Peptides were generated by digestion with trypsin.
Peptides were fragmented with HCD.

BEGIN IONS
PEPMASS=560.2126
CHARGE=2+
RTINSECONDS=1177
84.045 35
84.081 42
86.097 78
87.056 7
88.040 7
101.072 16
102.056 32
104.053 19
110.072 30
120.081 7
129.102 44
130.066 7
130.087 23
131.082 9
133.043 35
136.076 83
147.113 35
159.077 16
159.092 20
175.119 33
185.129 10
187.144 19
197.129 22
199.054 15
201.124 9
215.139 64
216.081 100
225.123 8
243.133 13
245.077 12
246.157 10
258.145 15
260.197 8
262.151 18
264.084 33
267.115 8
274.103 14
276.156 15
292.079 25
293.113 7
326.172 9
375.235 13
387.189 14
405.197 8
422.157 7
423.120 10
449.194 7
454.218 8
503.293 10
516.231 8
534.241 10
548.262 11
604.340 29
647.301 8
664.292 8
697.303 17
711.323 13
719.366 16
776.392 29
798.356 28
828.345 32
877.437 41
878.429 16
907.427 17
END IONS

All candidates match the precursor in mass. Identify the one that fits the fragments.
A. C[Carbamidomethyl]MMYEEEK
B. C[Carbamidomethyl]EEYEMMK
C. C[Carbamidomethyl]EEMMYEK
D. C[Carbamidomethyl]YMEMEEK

Choose A, C[Carbamidomethyl]MMYEEEK. Match counts for b and y ions: 8 for A, 1 for B, 2 for C and 3 for D.

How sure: 99%
Annotated peaks:
ion	m/z
immonium E-H2O	84.045
immonium K-NH3	84.081
immonium E	102.056
immonium M	104.053
y1-H2O+	129.102
y1-NH3+	130.087
a1+	133.043
immonium Y	136.076
y1+	147.113
y2-H2O+	258.145
a2+	264.084
y2+	276.156
b2+	292.079
y3-H2O+	387.189
y3+	405.197
int. YEE	422.157
b3+	423.120
y4-H2O+	516.231
y4+	534.241
y5+	697.303
y6+	828.345
Another precursor seems to contribute: ELTGDTQLSR/2 at m/z 560.29, with y1+ 175.119, b2+ 243.133, y2+ 262.151, y3+ 375.235, y4+ 503.293, y5+ 604.340, y6+ 719.366, y7+ 776.392, y8+ 877.437